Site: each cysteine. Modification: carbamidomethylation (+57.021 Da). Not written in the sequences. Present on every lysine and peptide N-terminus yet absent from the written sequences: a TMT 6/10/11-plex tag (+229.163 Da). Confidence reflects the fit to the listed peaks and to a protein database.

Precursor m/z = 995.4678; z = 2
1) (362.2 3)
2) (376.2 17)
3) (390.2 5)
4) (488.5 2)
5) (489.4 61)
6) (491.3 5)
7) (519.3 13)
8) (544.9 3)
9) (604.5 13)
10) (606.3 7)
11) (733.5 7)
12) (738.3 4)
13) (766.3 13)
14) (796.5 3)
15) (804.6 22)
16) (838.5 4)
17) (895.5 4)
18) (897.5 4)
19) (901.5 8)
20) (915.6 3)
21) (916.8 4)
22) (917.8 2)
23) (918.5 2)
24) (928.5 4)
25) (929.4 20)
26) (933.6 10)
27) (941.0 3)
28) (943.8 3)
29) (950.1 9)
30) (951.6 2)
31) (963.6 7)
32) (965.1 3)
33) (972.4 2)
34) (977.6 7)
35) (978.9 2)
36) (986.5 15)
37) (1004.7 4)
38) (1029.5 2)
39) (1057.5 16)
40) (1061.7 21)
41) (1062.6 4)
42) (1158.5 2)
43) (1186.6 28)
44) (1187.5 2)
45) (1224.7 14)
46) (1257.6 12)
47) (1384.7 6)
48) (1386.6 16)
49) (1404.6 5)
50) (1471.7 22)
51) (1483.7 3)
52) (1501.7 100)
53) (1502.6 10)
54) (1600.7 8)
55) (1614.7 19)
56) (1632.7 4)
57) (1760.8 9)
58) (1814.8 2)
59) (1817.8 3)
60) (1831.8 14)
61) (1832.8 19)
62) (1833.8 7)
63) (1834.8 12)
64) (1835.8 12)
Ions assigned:
mz,ion
376.2,y(1)
489.4,y(2)
604.5,y(3)
733.5,y(4)
804.6,y(5)
933.6,y(6)
1004.7,y(7)
1061.7,y(8)
1224.7,y(9)
1384.7,y(10)
1471.7,y(11)
1600.7,y(12)
390.2,b(1)
519.3,b(2)
606.3,b(3)
766.3,b(4)
929.4,b(5)
1057.5,b(7)
1186.6,b(8)
1257.6,b(9)
1386.6,b(10)
1501.7,b(11)
1614.7,b(12)
915.6,y(6)-H2O
1483.7,b(11)-H2O
362.2,a(1)
491.3,a(2)
738.3,a(4)
901.5,a(5)
1029.5,a(7)
1158.5,a(8)
1062.6,y(8) M+1
1187.5,b(8) M+1
1502.6,b(11) M+1
Likeliest peptide: CESCYGAEAEDIK, probability 99%
Chemical formula: C77[13C]8H134N18[15N]2O30S2
Intensity explained: 74%
Bond coverage: 12 of 12
Protein: Endoplasmic reticulum-Golgi intermediate compartment protein 3 (ERGIC3, Q9Y282)
Residues: 142-154
Organism: Homo sapiens
Stretches of unproven order: none

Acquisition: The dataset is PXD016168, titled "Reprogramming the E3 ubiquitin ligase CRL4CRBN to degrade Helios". Source species: Homo sapiens. Experimental condition: run type: fraction series; strain: Jurkat; material: cells; health: T-cell acute lymphoblastic leukemia cell line; time: 4 hours; tmt channels: vehicle (DMSO) x3, ALV1 1 µM, ALV2 1 µM; fraction: 23. Digestion protease: trypsin. Mass spectrometer: Orbitrap Fusion Lumos. Fragmentation method: CID. Fragments were measured at unit resolution, so match them within 0.5 m/z.